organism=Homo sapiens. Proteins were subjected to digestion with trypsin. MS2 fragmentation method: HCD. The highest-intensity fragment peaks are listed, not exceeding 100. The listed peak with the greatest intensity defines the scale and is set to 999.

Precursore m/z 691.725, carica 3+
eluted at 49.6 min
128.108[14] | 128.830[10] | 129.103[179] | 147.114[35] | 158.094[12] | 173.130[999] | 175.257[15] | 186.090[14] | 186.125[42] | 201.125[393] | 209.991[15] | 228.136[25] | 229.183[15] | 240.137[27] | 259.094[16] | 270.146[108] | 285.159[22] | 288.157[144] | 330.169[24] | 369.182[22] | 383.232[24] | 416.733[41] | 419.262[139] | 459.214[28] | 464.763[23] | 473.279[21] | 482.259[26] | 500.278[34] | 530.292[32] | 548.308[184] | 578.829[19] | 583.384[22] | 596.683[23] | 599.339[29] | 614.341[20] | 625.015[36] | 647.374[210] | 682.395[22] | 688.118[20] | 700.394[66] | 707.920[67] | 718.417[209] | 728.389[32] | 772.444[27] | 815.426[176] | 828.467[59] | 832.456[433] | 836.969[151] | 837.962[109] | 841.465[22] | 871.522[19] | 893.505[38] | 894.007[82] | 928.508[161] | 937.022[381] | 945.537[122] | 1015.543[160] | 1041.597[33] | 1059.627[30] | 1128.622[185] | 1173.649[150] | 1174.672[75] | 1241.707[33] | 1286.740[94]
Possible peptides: {"SLSIEEKIDIINAVESGKK": "99%"}
Formula: C90H157N23O32
Theoretical neutral mass: 2072.1365 Da
Share of listed intensity explained: 88%
Bond coverage: 15 of 18
Order not fixed by the main ion series: S1-L2, S16-K18
What each peak is:
147.114 → y1 +K
419.262 → y4 +SGK
548.308 → y5 +E
647.374 → y6 +V
718.417 → y7 +A
832.456 → y8 +N
416.733 → y8 2+
945.537 → y9 +I
473.279 → y9 2+
1173.649 → y11 +DI
1286.740 → y12 +I
707.920 → y13 2+ +K
772.444 → y14 2+ +E
836.969 → y15 2+ +E
893.505 → y16 2+ +I
937.022 → y17 2+ +S
625.015 → y17 3+
201.125 → b2 +SL
288.157 → b3 +S
530.292 → b5 +IE
1015.543 → b9
1128.622 → b10 +I
1241.707 → b11 +I
129.103 → y1-H2O
700.394 → y7-H2O
815.426 → y8-NH3
928.508 → y9-NH3
464.763 → y9-NH3 2+
1041.597 → y10-NH3
270.146 → b3-H2O
383.232 → b4-H2O
173.130 → a2
158.094 → internal-NA-CO
186.090 → internal-NA
186.125 → internal-GK
228.136 → internal-IN
259.094 → internal-EE
285.159 → internal-NAV
330.169 → internal-SIE
459.214 → internal-SIEE
500.278 → internal-IEEK